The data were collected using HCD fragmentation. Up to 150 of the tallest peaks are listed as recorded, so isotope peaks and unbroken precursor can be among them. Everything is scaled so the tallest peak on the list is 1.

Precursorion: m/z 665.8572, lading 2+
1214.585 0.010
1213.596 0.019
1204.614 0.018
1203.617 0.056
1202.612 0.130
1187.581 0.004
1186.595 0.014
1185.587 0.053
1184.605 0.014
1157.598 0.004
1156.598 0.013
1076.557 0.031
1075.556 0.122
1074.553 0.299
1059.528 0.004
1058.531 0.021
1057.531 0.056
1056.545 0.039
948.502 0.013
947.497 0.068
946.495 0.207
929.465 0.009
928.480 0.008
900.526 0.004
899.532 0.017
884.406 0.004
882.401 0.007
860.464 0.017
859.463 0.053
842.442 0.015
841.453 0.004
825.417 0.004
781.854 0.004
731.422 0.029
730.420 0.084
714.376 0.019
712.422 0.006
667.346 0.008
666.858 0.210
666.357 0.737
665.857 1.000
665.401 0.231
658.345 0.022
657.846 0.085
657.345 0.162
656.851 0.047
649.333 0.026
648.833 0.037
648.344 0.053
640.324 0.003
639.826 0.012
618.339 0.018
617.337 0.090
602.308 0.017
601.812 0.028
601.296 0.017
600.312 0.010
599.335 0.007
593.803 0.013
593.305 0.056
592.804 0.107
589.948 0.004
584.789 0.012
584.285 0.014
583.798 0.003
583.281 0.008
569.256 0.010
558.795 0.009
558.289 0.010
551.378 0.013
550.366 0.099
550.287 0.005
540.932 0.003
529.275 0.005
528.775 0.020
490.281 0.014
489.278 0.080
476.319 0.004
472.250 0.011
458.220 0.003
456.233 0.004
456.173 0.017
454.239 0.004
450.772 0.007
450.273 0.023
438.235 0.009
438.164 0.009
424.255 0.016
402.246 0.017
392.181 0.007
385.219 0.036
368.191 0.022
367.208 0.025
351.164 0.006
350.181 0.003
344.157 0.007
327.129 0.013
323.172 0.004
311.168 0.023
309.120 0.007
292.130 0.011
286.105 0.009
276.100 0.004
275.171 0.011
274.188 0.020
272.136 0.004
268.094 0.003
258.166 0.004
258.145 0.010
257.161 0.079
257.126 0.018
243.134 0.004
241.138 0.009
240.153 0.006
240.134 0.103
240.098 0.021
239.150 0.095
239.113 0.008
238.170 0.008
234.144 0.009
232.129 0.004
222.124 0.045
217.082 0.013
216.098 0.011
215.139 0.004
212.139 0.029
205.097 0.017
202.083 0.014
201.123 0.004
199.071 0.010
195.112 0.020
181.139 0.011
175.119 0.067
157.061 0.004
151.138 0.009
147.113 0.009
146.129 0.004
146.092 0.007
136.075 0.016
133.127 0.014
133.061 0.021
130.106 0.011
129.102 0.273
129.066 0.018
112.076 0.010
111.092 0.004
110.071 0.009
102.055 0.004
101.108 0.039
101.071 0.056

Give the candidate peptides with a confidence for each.
KQQSELQSQVR, 0.99

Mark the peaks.
p^2 665.857; p^2 iso1 666.357; y(9) 1074.553; p^2 iso2 666.858; y(8) 946.495; p-17^2 657.345; y(10) 1202.612; y(9) iso1 1075.556; y(10)-18^2 592.804; b(2)-17 240.134; b(2)-18 239.150; y(5) 617.337; p-17^2 iso1 657.846; y(6) 730.420; y(4) 489.278; b(2) 257.161; y(8) iso1 947.497; y(1) 175.119; y(10) iso1 1203.617; y(10)-18^2 iso1 593.305; b(9) 1057.531; immonium Q 101.071; y(7) 859.463; y(10)-17 1185.587; p-18^2 656.851; a(1) 101.108; y(9)-18 1056.545; b(3) 385.219; y(9) iso2 1076.557; y(6) iso1 731.422; y(10)^2 601.812; b(3)-18 367.208; b(3)-17 368.191; p-17^2 iso2 658.345; b(9) iso1 1058.531; y(2) 274.188; y(9)-18^2 528.775; b(6) 714.376; y(5) iso1 618.339; internal QQ 257.126; y(10) iso2 1204.614; y(3) 402.246; y(7) iso1 860.464; b(5) 601.296; b(7) 842.442; y(10)-18 1184.605; y(10)-17 iso1 1186.595; y(4) iso1 490.281; y(8) iso2 948.502; y(10)-18^2 iso2 593.803; b(10) 1156.598; internal SE 217.082; b(4) 472.250; internal QS 216.098; internal SE-18 199.071; y(5)-17 600.312; b(8) 929.465; b(2)-17 iso1 241.138; b(5)-18 583.281; y(8)-18 928.480; internal QQS 344.157; b(2)-18 iso1 240.153; y(9)-18^2 iso1 529.275; y(7)-18 841.453; internal EL-28 215.139; b(4)-18 454.239; b(9) iso2 1059.528; b(8)-18^2 456.233; b(7)-17 825.417; internal EL 243.134; immonium E 102.055; b(10) iso1 1157.598; b(2) iso1 258.166

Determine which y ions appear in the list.
y1, y2, y3, y4, y5, y6, y7, y8, y9 and y10.

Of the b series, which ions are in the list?
b2, b3, b4, b5, b6, b7, b8, b9 and b10.